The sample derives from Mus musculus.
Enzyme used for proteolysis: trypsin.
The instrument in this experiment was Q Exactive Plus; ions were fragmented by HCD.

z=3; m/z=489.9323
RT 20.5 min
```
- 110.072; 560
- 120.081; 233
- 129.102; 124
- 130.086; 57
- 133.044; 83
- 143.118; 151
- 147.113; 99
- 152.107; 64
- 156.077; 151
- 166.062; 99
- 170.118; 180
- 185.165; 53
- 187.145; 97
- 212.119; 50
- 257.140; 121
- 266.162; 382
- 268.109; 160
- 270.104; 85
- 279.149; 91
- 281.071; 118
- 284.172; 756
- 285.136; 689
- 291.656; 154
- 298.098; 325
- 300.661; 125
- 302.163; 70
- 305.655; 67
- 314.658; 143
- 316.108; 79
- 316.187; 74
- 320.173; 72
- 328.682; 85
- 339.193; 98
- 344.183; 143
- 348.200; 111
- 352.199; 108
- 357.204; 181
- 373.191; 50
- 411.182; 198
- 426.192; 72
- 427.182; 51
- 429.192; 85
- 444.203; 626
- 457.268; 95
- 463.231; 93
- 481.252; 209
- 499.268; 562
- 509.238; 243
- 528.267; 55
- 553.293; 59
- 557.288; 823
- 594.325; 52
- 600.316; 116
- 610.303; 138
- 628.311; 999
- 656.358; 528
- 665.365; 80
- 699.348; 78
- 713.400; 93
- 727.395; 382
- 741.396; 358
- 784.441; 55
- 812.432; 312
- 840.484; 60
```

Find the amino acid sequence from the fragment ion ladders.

From precursor m/z 489.9323 and charge 3+, the neutral mass comes to 1466.775 Da.

Take water plus a proton (19.018) as the start and read the y series from the C-terminus:
y1 147.113: +128.095 = K
y2 284.172: +137.059 = H
y3 444.203: +160.031 = C(+57.02)
y4 557.288: +113.085 = L/I
y5 656.358: +99.070 = V
y6 727.395: +71.037 = A
y7 840.484: +113.089 = L/I
From the final y ion to the whole peptide (MH+): 627.30 = a gap, left open

b fragments, read from the N-terminus, starting with one proton (1.007):
b2 285.136: +284.129 = a gap, perhaps F + H
b(n) 499.268: +214.132 = a gap, perhaps L/I + T
b(n) 628.311: +129.043 = E
b(n) 741.396: +113.085 = L/I
b(n) 812.432: +71.036 = A

That gives <284.129><214.132>ELAVLC(+57.02)HK; these steps do not settle the rest. I and L are not distinguished.

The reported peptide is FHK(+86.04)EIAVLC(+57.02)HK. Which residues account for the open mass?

Gap 284.129 -> FH (284.127)
Gap 214.132 -> K(+86.04) (214.132)
Its calculated mass is 1466.770 Da, and the precursor gives 1466.775.

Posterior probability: 90%
Fragment assignments: H immonium = 110.072, F immonium = 120.081, y1-H2O = 129.102, y1-NH3 = 130.086, C(cam) immonium = 133.044, y1 = 147.113, a2 = 257.140, y2-H2O = 266.162, int(C(+57.02)H-CO) = 270.104, y4^2 = 279.149, y2 = 284.172, b2 = 285.136, int(C(+57.02)H) = 298.098, b4-H2O^2 = 305.655, b4^2 = 314.658, int(K(+86.04)E-CO) = 316.187, y5-NH3^2 = 320.173, y5^2 = 328.682, int(K(+86.04)E) = 344.183, int(HK(+86.04)) = 352.199, int(VLC(+57.02)) = 373.191, int(LC(+57.02)H) = 411.182, y3-H2O = 426.192, y3-NH3 = 427.182, y3 = 444.203, int(K(+86.04)EI) = 457.268, b3 = 499.268, y4 = 557.288, int(HK(+86.04)EI) = 594.325, a4 = 600.316, b4-H2O = 610.303, b4 = 628.311, y5 = 656.358, a5 = 713.400, y6 = 727.395, b5 = 741.396, a6 = 784.441, b6 = 812.432, y7 = 840.484